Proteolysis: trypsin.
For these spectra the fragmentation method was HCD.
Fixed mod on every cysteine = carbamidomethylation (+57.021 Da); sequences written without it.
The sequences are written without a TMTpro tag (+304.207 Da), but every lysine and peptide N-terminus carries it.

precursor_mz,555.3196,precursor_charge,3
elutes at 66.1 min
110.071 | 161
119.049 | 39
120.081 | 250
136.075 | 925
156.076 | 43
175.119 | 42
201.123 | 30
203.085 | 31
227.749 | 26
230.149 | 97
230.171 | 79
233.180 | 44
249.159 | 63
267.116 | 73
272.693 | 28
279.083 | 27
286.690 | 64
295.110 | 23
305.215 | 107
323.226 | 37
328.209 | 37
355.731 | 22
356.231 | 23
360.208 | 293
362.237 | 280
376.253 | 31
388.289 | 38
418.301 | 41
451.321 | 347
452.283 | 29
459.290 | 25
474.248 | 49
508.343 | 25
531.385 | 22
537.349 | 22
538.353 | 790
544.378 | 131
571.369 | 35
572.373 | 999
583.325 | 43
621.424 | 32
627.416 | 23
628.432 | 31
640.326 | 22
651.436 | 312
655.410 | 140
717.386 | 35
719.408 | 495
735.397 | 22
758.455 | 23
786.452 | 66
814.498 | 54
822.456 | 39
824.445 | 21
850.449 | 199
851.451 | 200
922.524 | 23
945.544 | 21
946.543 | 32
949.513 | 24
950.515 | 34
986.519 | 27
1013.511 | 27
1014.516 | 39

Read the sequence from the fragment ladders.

Taking the precursor at m/z 555.3196 with its charge of 3+, we get a neutral mass of 1662.937 Da.

y series, reading in from the C-terminus, initial value water plus a proton (19.018):
y1 451.321: +432.303 = K(+304.21)
y2 538.353: +87.032 = S
y3 651.436: +113.083 = L/I
y4 814.498: +163.062 = Y
y5 945.544: +131.046 = M
Step from the final y ion to the whole peptide (MH+): 718.40 = a gap (residues unknown)

b series, reading in from the N-terminus, initial value a proton (1.007):
b1 362.237: +361.230 = G with the terminal +304.21
b2 459.290: +97.053 = P
b3 572.373: +113.083 = L/I
b4 719.408: +147.035 = M(+15.99)
b5 850.449: +131.041 = M
b6 1013.511: +163.062 = Y
Going from the last b ion to the whole peptide (MH+ minus water): 632.42 = a gap (residues unknown)

The matching sequence is GPLM[+15.9949]MYISK, which has a calculated mass of 1662.933 Da. The masses do not tell L from I, so that choice is not read from the ladders.

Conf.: 0.99
Assignments: 572.373 b3, 136.075 imm Y, 538.353 y2, 719.408 b4, 451.321 y1, 651.436 y3, 362.237 b1, 851.451 b5 isotope, 850.449 b5, 655.410 b4-CH4SO, 544.378 a3, 305.215 whole tag, 267.116 internal-MY-CO, 786.452 b5-CH4SO, 814.498 y4, 822.456 a5, 201.123 internal-IS, 279.083 internal-M[+15.9949]M, 1013.511 b6, 459.290 b2, 949.513 b6-CH4SO, 295.110 internal-MY, 945.544 y5